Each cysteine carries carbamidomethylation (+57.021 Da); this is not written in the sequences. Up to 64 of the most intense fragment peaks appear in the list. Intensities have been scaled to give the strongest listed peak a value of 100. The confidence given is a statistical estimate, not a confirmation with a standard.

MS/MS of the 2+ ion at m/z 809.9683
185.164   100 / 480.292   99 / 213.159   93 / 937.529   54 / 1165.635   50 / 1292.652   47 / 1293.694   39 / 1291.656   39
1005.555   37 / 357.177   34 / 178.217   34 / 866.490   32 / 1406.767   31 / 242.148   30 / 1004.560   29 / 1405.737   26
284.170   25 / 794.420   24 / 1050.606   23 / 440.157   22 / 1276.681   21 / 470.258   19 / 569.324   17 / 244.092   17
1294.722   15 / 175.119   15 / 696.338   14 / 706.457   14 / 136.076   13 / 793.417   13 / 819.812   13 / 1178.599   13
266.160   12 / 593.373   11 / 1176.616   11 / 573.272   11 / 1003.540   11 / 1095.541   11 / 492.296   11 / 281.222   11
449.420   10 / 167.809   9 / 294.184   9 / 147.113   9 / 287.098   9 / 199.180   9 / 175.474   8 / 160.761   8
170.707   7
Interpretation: VIIQDIACLLPVHK
Est. probability: 99%
Not ruled out: none in contention
Molecular formula: C74H127N19O19S
Monoisotopic mass: 1617.9276 Da
Matched intensity: 60%
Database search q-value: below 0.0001
Source protein: GATOR2 complex protein WDR59 (WDR59, Q6PJI9)
Measured neutral mass: 1617.922 Da
Residues whose order the peaks leave open: V1-I2, P11-V12
Fragment assignments: a2 = 185.164, y4 = 480.292, b2 = 213.159, y8 = 937.529, y10 = 1165.635, y11 = 1293.694, int(IQD) = 357.177, y7 = 866.490, y12 = 1406.767, int(IQ) = 242.148, y2 = 284.170, y9 = 1050.606, y11-NH3 = 1276.681, int(IIQD) = 470.258, b5 = 569.324, int(QD) = 244.092, y6 = 706.457, y2-H2O = 266.160, y5 = 593.373, y1 = 147.113

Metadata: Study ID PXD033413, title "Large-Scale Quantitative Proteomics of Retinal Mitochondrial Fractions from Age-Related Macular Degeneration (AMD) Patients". In terms of species, the sample is from Homo sapiens. Sample details: material: retinal pigment epithelium, organelle-enriched fraction; clinical group: no AMD (Minnesota Grading System stage 1). Peptides were produced with trypsin as the protease. Data were collected on Orbitrap Fusion Lumos.